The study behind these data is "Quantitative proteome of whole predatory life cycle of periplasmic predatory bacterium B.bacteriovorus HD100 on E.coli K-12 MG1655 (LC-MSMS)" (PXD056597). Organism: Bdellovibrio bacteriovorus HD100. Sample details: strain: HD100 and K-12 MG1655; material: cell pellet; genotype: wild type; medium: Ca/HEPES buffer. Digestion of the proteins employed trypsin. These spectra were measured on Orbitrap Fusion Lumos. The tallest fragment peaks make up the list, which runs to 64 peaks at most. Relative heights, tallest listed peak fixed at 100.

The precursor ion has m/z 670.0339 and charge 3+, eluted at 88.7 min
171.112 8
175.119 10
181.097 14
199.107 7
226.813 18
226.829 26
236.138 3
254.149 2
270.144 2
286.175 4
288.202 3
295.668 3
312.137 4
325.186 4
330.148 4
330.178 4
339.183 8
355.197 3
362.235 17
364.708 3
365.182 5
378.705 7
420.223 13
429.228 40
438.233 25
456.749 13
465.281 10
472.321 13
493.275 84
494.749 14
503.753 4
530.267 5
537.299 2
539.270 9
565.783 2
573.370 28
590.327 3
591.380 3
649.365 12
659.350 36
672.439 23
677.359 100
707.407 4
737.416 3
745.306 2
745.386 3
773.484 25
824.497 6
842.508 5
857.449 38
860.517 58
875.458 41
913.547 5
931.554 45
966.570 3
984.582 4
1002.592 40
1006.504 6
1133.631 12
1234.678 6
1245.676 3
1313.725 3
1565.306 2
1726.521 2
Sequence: (+304.21)-GMPSPTMAASTVTALLR (confidence 99%)
Mods: a TMTpro tag on the N-terminus | Molecular formula: C80[13C]7H151N21[15N]2O26S2 | Calculated monoisotopic mass: 2007.0818 Da | Error: -0.9 ppm | Matched intensity: 73% | Observed mass: 2007.080 Da | Residues the ladder does not order: A14-L15
Marked peaks: 175.119 -> y(1); 288.202 -> y(2); 472.321 -> y(4); 573.370 -> y(5); 672.439 -> y(6); 773.484 -> y(7); 860.517 -> y(8); 931.554 -> y(9); 1002.592 -> y(10); 1133.631 -> y(11); 1234.678 -> y(12); 362.235 -> b(1); 493.275 -> b(2); 590.327 -> b(3); 677.359 -> b(4); 875.458 -> b(6); 1006.504 -> b(7); 842.508 -> y(8)-H2O; 913.547 -> y(9)-H2O; 984.582 -> y(10)-H2O; 1313.725 -> y(13)-H2O; 659.350 -> b(4)-H2O; 857.449 -> b(6)-H2O; 465.281 -> a(2); 649.365 -> a(4); 171.112 -> PT-CO internal; 181.097 -> PT-H2O internal; 199.107 -> PT internal; 286.175 -> TAL internal; 312.137 -> PTM-H2O internal; 330.148 -> PTM internal